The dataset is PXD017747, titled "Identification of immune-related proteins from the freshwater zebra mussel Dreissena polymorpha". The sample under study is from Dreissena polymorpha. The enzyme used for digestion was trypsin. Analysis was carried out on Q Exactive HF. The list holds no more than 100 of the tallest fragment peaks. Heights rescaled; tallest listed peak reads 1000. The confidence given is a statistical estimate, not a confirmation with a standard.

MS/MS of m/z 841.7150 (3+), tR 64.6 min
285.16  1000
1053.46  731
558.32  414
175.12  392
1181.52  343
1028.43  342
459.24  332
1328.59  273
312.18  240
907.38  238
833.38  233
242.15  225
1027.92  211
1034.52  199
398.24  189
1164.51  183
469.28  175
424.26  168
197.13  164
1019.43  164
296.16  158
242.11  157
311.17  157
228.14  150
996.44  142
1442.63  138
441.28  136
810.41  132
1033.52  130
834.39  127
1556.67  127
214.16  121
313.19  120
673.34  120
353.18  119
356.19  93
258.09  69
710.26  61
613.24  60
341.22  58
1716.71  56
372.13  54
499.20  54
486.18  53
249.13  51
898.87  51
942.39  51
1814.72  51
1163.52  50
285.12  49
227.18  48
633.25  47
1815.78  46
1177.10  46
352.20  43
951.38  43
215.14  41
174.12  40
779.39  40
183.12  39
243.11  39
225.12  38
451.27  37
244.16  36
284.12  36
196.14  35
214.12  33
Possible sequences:
1) GVQLAPGSPC[Carbamidomethyl]NNFQGYC[Carbamidomethyl]DVFHR [0.99]
Elemental formula: C109H159N33O33S2 | Calculated monoisotopic mass: 2522.1219 Da | Error: +0.5 ppm | Matched intensity: 75% | Backbone bonds with an ion: 17 of 21 | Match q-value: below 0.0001 | Taxon: Dreissena polymorpha | Precursor neutral mass: 2522.123 Da
Annotation: 285.16 = b3 | 1053.46 = y8 | 558.32 = y4 | 175.12 = y1 | 1181.52 = y9 | 1028.43 = y17^2+ isotope | 459.24 = y3 | 1328.59 = y10 | 312.18 = y2 | 907.38 = y14^2+ | 833.38 = y6 | 242.15 = int(QL) | 1027.92 = y17^2+ | 398.24 = b4 | 469.28 = b5 | 1019.43 = y17-NH3^2+ | 242.11 = int(PGS) | 228.14 = int(VQ) | 996.44 = y7 | 1442.63 = y11 | 441.28 = a5 | 1556.67 = y12 | 214.16 = int(QL-CO) | 313.19 = int(QLA) | 673.34 = y5 | 258.09 = int(PC[Carbamidomethyl]) | 613.24 = int(PGSPC[Carbamidomethyl]N) | 341.22 = int(VQL) | 1716.71 = y13 | 372.13 = int(PC[Carbamidomethyl]N) | 499.20 = int(PGSPC[Carbamidomethyl]) | 486.18 = int(PC[Carbamidomethyl]NN) | 898.87 = y14-NH3^2+ | 942.39 = y15-NH3^2+ | 1163.52 = y9-H2O | 633.25 = int(PC[Carbamidomethyl]NNF) | 451.27 = b5-H2O